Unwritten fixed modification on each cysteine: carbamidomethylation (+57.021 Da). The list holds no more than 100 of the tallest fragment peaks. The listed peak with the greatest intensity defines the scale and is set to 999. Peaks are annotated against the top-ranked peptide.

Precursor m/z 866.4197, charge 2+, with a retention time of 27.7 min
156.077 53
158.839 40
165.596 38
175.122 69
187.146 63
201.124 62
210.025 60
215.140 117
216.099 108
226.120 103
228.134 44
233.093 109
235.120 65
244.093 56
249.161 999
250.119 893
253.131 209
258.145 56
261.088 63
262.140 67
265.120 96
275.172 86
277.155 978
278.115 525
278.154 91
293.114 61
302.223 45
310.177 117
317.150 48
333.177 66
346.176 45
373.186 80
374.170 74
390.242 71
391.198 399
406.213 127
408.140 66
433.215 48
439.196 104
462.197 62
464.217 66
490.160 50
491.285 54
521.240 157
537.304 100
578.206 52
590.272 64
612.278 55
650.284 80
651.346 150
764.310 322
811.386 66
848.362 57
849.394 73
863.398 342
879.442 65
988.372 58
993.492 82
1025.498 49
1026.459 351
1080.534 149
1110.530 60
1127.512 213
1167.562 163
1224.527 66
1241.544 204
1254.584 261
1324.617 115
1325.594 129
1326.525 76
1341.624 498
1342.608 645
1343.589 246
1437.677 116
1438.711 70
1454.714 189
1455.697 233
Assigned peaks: 249.161 a(2), 277.155 b(2), 1342.608 y(11), 1026.459 y(8), 863.398 y(7), 1455.697 y(12), 1127.512 y(9), 1241.544 y(10), 521.240 y(4), 1325.594 y(11)-NH3, 406.213 y(3), 215.140 internal IT, 1437.677 y(12)-H2O, 216.099 internal TN, 265.120 internal TY, 275.172 y(2), 650.284 y(5), 390.242 b(3), 1224.527 y(10)-NH3, 187.146 internal IT-CO, 258.145 y(2)-NH3, 244.093 internal NE, 612.278 y(10)-H2O++, 491.285 b(4), 490.160 internal NEDM
Plausible peptides:
1) LYITNTYVNEDMQK, almost certain, 99%
PTMs: none | Elemental formula: C76H118N18O26S | Mass error: +3.6 ppm | Explained intensity: 45% | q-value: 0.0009 | Order not fixed by the main ion series: L1-Y2, V8-N9, Q13-K14

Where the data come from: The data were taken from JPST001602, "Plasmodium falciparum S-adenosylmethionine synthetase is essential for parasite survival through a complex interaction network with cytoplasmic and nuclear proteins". Protease used: trypsin. Fragmentation: HCD.